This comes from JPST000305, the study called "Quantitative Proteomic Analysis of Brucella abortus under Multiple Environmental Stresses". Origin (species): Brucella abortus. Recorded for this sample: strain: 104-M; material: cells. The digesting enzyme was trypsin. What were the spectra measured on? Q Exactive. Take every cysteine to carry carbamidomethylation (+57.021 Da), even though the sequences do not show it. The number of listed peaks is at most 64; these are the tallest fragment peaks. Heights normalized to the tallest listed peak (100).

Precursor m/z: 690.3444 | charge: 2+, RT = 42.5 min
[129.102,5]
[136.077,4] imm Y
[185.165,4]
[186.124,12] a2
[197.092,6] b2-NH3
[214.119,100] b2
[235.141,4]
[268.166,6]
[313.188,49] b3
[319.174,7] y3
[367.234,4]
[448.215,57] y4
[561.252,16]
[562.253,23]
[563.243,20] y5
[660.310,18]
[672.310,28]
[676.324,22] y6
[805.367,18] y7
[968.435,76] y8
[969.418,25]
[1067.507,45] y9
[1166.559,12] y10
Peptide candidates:
#1 VNVVYEIN(+0.98)EGSR - 99%
Modified residues: deamidation on N8; Formula: C59H94N16O22; Backbone bonds with an ion: 8 of 11; Neutral mass: 1378.674 Da; Stretches of unproven order: V1-N2, G10-R12